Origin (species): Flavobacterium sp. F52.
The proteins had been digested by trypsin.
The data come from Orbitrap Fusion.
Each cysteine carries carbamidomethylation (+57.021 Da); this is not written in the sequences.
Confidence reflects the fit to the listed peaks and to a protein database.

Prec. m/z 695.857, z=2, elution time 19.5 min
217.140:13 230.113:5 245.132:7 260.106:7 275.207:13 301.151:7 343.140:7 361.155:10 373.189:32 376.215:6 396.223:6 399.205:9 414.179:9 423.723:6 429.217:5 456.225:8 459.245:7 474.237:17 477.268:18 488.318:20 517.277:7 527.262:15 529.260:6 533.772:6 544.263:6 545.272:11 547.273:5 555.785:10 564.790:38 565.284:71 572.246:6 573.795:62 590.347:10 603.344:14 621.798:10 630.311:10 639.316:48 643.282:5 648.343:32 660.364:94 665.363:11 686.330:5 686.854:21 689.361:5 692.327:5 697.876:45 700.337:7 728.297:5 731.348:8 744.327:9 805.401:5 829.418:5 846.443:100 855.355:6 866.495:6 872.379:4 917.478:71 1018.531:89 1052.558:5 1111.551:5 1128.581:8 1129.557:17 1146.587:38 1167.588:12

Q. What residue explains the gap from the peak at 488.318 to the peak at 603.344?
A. The two peaks differ by 115.026; this matches aspartate (D), residue mass 115.027.

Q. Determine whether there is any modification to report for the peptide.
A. No, none.

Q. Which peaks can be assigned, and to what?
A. y2 +KK 275.207, y4 +NV 488.318, y5 +D 603.344, y6 +G 660.364, y7 +W 846.443, y7++ 423.723, y8 +A 917.478, y8++ 459.245, y9 +T 1018.531, y10 +Q 1146.587, y10++ 573.795, y11++ +M 639.316, b2 +LM 245.132, b3 +Q 373.189, b4 +T 474.237, b5 +A 545.272, b6 +W 731.348, y7-NH3 829.418, y10-H2O 1128.581, y10-NH3 1129.557, y10-H2O++ 564.790, y10-NH3++ 565.284, y11-H2O++ 630.311, b4-H2O 456.225, b5-H2O 527.262, a5 517.277, prec-H2O++ 686.854, internal QT 230.113, internal MQ 260.106, internal QTA 301.151, internal MQT-H2O 343.140, internal MQT 361.155

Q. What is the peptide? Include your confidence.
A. LMQTAWGDNVKK (secure, 99%)

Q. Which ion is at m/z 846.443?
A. The ion y7 accounts for m/z 846.443: the last 7 residues (WGDNVKK), charge 1+.

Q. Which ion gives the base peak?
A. The m/z 846.443 peak is y7, meaning the last 7 residues (WGDNVKK), charge 1+.

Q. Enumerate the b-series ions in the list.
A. b2, b3, b4, b5 and b6.